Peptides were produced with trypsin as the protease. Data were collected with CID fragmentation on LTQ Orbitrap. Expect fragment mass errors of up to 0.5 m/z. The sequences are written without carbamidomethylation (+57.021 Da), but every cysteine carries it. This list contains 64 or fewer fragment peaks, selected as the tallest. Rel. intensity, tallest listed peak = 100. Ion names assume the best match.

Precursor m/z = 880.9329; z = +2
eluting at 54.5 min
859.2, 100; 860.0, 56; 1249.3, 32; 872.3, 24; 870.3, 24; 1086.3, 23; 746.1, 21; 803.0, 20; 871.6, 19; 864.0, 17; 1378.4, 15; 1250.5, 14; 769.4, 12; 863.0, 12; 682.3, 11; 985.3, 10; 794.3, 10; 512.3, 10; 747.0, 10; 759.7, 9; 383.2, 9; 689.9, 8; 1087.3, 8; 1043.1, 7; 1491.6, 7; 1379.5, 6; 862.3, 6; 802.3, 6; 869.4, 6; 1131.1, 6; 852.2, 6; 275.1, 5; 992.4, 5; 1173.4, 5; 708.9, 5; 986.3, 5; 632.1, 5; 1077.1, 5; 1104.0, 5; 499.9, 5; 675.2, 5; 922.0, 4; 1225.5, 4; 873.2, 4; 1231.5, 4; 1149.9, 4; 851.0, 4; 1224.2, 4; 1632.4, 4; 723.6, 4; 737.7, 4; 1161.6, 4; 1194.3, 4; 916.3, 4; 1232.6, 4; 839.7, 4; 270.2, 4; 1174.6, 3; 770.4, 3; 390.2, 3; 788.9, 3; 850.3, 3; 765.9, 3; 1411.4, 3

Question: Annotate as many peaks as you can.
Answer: 275.1 is y2 +KK, 390.2 is y3 +D, 682.3 is y5 +YE, 769.4 is y6 +S, 870.3 is y7 +T, 985.3 is y8 +D, 1086.3 is y9 +T, 1249.3 is y10 +Y, 1378.4 is y11 +E, 689.9 is y11²⁺, 1491.6 is y12 +L, 746.1 is y12²⁺, 803.0 is y13²⁺ +L, 270.2 is b2 +(+43.01)-LL, 383.2 is b3 +L, 512.3 is b4 +E, 675.2 is b5 +Y, 992.4 is b8 +TDT, 1231.5 is y10-H2O, 871.6 is precursor-H2O²⁺, 770.4 is y6 isotope, 986.3 is y8 isotope, 1087.3 is y9 isotope, 1250.5 is y10 isotope, 1379.5 is y11 isotope

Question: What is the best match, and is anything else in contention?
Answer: (+43.01)-LLLEYTDTSYEDKK (0.85) or something else (0.15)

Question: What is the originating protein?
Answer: Glutathione S-transferase Mu 2 (Gstm2, P15626), residues 19 to 32 (other genes whose proteins hold it: 1).

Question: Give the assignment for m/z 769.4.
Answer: The ion y6 gives the peak at m/z 769.4; it corresponds to the last 6 residues (SYEDKK), charge 1+.

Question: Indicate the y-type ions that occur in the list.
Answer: y2, y3, y5, y6, y7, y8, y9, y10, y11, y12 and y13.